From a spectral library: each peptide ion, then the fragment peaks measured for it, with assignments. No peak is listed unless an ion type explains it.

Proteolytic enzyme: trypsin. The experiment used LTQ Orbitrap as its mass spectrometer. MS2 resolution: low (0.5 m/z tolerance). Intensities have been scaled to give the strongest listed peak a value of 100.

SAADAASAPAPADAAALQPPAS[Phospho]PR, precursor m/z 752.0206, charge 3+
272.24=8 "y2"
412.28=17 "y4-H3PO4"
439.15=5 "y3"
469.16=5 "b6-H2O"
473.27=2 "y8²⁺"
487.17=11 "b6"
510.29=9 "y4"
556.31=10 "b7-H2O"
574.25=10 "b7"
575.42=2 "b7+i"
588.40=8 "y12-H3PO4²⁺"
606.34=100 "y6-H3PO4"
610.82=11 "b15-H2O²⁺"
619.91=16 "b15²⁺"
627.25=18 "b8-H2O"
628.28=2 "b8-H2O+i"
645.16=34 "b8"
646.09=2 "b8+i"
686.31=10 "y6-H2O"
687.44=3 "y6-H2O+i"
734.32=4 "y7-H3PO4"
766.97=13 "b18-H2O²⁺"
775.86=23 "b18²⁺"
795.41=3 "b10-H2O"
805.44=60 "y16²⁺"
813.37=6 "b10"
815.50=9 "b19-H2O²⁺"
840.86=6 "y17²⁺"
884.58=18 "y18²⁺"
906.50=26 "y20-H3PO4²⁺"
918.51=3 "y9-H3PO4"
919.96=15 "y19²⁺"
945.50=5 "y8"
1309.57=13 "b16"
1550.77=10 "b18"
1551.91=2 "b18+i"
ID confidence: 0.99

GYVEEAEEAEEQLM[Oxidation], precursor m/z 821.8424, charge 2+
279.15=21 "y2"
536.21=40 "y4"
631.29=16 "b6-H2O"
649.37=23 "b6"
813.06=19 "precursor-H2O²⁺"
865.34=72 "y7"
866.39=14 "y7+i"
889.27=8 "b8-H2O"
907.38=65 "b8"
978.37=36 "b9"
1065.48=23 "y9"
1107.36=100 "b10"
1236.59=19 "b11"
1323.58=26 "y11"
1364.52=40 "b12"
1477.62=49 "b13"
ID confidence: 0.99

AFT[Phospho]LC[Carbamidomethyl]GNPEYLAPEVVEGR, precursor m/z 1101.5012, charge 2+
361.03=10 "y3"
460.34=5 "y4"
746.37=37 "b7-H3PO4"
785.52=100 "y7"
786.36=15 "y7+i"
844.39=8 "b7"
856.58=92 "y8"
857.41=14 "y8+i"
902.14=12 "y16²⁺"
969.45=32 "y9"
970.58=9 "y9+i"
1132.60=16 "y10"
1135.63=12 "b10-H3PO4"
1319.60=28 "b12-H3PO4"
1320.70=20 "b12-H3PO4+i"
1341.62=7 "y12-NH3"
1346.50=43 "b11"
1358.84=84 "y12"
1359.81=29 "y12+i"
1400.68=11 "b12-NH3"
1401.71=7 "b12-NH3+i"
1417.55=36 "b12"
1418.58=21 "b12+i"
1643.98=8 "b14"
1689.96=17 "y15"
1742.86=8 "b15"
ID confidence: 0.99